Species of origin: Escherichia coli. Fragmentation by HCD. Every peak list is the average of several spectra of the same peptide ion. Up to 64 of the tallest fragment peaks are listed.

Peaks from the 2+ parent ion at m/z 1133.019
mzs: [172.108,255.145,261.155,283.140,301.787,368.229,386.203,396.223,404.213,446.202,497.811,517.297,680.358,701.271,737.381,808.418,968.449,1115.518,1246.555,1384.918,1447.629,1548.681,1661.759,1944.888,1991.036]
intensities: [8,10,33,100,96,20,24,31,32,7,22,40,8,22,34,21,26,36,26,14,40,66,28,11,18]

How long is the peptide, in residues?
Its length is 21 residues.

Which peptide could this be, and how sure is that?
SAYPGQITSNMFC(cam)AGYLE(me)GGK 98%

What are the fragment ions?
[(283.140, "int. PGQ"), (1548.681, "y14+"), (517.297, "y5+"), (1447.629, "y13+"), (1115.518, "y10+"), (737.381, "y7+"), (261.155, "y3+"), (404.213, "y4+"), (396.223, "int. PGQI"), (1661.759, "y15+"), (1246.555, "y11+"), (968.449, "y9+"), (386.203, "y4-H2O+"), (808.418, "y8+"), (680.358, "y6+"), (446.202, "int. YPGQ")]